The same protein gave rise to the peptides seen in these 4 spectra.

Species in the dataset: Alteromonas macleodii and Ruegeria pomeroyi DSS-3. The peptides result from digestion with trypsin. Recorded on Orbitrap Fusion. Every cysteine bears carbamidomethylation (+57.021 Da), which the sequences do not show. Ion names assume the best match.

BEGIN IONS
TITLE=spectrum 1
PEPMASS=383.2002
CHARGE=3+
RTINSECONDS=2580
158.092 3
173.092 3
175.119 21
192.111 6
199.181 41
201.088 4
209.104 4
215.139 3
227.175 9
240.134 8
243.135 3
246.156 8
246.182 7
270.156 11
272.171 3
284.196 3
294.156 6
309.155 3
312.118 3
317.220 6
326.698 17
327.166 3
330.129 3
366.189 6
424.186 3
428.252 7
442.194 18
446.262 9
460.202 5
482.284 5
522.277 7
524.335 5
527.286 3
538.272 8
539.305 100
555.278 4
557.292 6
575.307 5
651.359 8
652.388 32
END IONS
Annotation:
246.182 y2+ +VK
317.220 y3+ +A
446.262 y4+ +E
575.307 y5+ +E
173.092 b3++ +EKS
460.202 b4+ +D
428.252 y4-H2O+
557.292 y5-H2O+
240.134 b2-H2O+
327.166 b3-H2O+
442.194 b4-H2O+
555.278 b5-H2O+
Match: EKSDLEEAVK
How sure: high, 99%
Looks chimeric with: ILGVHAR (2+, m/z 383.24): y1+ 175.119, b2+ 227.175, y2+ 246.156, b3+ 284.196, y4+ 482.284, y5+ 539.305, y6+ 652.388

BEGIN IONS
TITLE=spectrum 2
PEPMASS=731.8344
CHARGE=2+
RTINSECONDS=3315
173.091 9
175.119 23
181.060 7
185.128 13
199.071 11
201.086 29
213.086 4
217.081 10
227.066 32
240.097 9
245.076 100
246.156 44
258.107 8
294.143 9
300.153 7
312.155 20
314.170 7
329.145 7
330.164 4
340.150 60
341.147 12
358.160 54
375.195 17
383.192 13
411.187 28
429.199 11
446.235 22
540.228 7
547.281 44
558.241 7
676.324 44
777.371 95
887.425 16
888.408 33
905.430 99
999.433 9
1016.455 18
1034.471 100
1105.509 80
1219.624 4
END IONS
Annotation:
175.119 y1+ +R
246.156 y2+ +A
375.195 y3+ +E
446.235 y4+ +A
547.281 y5+ +T
676.324 y6+ +E
777.371 y7+ +T
905.430 y8+ +Q
1034.471 y9+ +E
1105.509 y10+ +A
245.076 b2+ +ED
358.160 b3+ +L
429.199 b4+ +A
558.241 b5+ +E
887.425 y8-H2O+
888.408 y8-NH3+
1016.455 y9-H2O+
227.066 b2-H2O+
340.150 b3-H2O+
411.187 b4-H2O+
540.228 b5-H2O+
999.433 b9-H2O+
217.081 a2+
330.164 a3+
173.091 internal-TA
185.128 internal-LA
201.086 internal-AE
240.097 internal-EQ-H2O
258.107 internal-EQ
300.153 internal-DLA
314.170 internal-LAE
329.145 internal-AEQ
Match: EDLAEQTETAEAR
How sure: high, 99%

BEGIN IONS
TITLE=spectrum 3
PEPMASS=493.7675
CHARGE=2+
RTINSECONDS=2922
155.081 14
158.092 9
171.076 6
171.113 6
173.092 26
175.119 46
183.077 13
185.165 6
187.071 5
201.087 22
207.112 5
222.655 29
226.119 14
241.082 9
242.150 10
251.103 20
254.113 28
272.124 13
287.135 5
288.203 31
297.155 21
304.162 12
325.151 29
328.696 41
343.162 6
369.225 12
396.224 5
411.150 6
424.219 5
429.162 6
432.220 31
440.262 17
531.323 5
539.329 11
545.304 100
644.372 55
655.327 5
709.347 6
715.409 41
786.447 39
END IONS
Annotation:
175.119 y1+ +R
304.162 y2+ +E
432.220 y3+ +Q
545.304 y4+ +L
644.372 y5+ +V
715.409 y6+ +A
786.447 y7+ +A
201.087 b2+ +EA
272.124 b3+ +A
343.162 b4+ +A
158.092 y1-NH3+
287.135 y2-NH3+
183.077 b2-H2O+
254.113 b3-H2O+
325.151 b4-H2O+
424.219 b5-H2O+
173.092 a2+
171.113 internal-AV
242.150 internal-LQ
Match: EAAAVLQER
How sure: high, 99%

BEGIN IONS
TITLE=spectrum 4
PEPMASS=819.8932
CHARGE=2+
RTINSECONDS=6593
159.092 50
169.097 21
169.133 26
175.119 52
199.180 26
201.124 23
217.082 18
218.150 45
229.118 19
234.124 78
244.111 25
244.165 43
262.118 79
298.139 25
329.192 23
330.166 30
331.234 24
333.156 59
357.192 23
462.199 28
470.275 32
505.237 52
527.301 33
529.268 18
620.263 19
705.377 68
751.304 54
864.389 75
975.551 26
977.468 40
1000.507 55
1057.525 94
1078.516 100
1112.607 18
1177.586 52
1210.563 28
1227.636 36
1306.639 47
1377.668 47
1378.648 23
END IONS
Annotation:
175.119 y1+ +R
505.237 y4+ +NSE
620.263 y5+ +D
751.304 y6+ +M
864.389 y7+ +L
977.468 y8+ +L
1078.516 y9+ +T
1177.586 y10+ +V
1306.639 y11+ +E
1377.668 y12+ +A
262.118 b2+ +NF
333.156 b3+ +A
462.199 b4+ +E
244.111 b2-H2O+
234.124 a2+
201.124 internal-VT
217.082 internal-SE
229.118 internal-EV
330.166 internal-EVT
Match: NFAEVTLLMDNSER
How sure: high, 99%

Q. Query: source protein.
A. Chromosome partition protein Smc (smc, Q5LNH7, Ruegeria pomeroyi).

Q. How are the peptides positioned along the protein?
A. NFAEVTLLMDNSER (76-89), EAAAVLQER (372-380), EDLAEQTETAEAR (835-847), EKSDLEEAVK (970-979).

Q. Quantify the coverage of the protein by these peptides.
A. 46 of 1151 residues; coverage 4%.